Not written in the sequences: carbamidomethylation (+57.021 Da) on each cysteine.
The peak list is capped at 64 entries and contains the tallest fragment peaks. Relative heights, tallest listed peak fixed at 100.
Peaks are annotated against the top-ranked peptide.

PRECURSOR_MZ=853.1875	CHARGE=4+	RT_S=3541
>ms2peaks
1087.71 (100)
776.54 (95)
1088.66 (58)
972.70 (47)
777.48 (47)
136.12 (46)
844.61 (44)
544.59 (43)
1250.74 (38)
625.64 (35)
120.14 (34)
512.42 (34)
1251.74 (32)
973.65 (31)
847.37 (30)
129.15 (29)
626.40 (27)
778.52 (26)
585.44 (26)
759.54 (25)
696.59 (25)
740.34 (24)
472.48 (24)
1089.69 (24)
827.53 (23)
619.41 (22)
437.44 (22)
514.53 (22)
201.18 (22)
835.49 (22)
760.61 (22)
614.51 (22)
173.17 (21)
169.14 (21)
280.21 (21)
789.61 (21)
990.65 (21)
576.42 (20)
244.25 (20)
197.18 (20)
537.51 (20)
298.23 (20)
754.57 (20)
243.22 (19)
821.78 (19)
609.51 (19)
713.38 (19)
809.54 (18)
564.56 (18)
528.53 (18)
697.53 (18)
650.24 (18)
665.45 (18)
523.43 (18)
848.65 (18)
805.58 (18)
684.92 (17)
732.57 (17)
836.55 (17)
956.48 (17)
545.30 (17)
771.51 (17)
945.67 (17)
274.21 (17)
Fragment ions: y4 = 512.42, y5 +I = 625.64, y6 +A = 696.59, y7 +M = 827.53, y8 +Y = 990.65, y9 +P = 1087.71, y9(2+) = 544.59, y10 +Y = 1250.74, y13(2+) +LTI = 789.61, y25(3+) = 945.67, b2 +KN = 243.22, b4 +WF = 576.42, b6 +SL = 776.54, b7(2+) +P = 437.44, b8 +V = 972.70, b9(2+) +T = 537.51, y2-H2O = 244.25, y7-H2O = 809.54, b6-NH3 = 759.54, b14-H2O(2+) = 771.51, Imm-F = 120.14, Imm-Y = 136.12, b6+i = 777.48, y9+i = 1088.66, y10+i = 1251.74
Peptide call: KNWFSLPVTATAENCILTIYPYMAIHLDK
How sure: very strong, 99%
Formula: C158H241N37O43S2
Monoisotopic mass: 3408.7250 Da
Cleavages seen: 14 of 28
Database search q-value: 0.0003
Observed mass: 3408.721 Da
Residues whose order the peaks leave open: K1-N2, W3-F4, S5-L6, A10-I16, L17-I19, H26-K29

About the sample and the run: Mass spectrometer Orbitrap Fusion ETD, fragmentation HCD. Fragment tolerance: 0.5 m/z. Sample: chemically synthesised peptides.